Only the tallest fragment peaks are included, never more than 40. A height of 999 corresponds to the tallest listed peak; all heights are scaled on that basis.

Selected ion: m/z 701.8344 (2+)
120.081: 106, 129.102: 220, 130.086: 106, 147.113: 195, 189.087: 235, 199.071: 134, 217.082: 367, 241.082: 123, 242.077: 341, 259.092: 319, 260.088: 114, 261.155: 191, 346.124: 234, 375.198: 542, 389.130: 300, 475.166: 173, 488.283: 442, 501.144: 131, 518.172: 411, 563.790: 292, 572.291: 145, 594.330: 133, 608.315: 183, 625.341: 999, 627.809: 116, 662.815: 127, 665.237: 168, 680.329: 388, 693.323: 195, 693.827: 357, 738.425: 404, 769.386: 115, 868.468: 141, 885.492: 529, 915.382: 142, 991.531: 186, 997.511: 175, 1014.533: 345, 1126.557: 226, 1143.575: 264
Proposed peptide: [Carbamyl]-SEEEFIHINNK 0.99
Mods: carbamylation on the N-terminus
Elemental formula: C60H91N17O22
Protein's organism: Homo sapiens
Order not fixed by the main ion series: S1-E2
Ion assignments:
ion	m/z
y1 +K	147.113
y2 +N	261.155
y3 +N	375.198
y4 +I	488.283
y5 +H	625.341
y6 +I	738.425
y7 +F	885.492
y8 +E	1014.533
y9 +E	1143.575
y9²⁺	572.291
b2 +[Carbamyl]-SE	260.088
b3 +E	389.130
b4 +E	518.172
b5 +F	665.237
b7 +IH	915.382
y1-H2O	129.102
y1-NH3	130.086
y5-NH3	608.315
y7-NH3	868.468
y8-NH3	997.511
y9-NH3	1126.557
y10-H2O²⁺	627.809
b2-H2O	242.077
parent-NH3²⁺	693.323
internal-EE-H2O	241.082
internal-EE	259.092
Imm-F	120.081

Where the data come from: Derived from Homo sapiens. Sample details: run type: fraction series; strain: HEK293; material: cells; fraction: 06. The enzyme used for digestion was trypsin. Fragmented using HCD.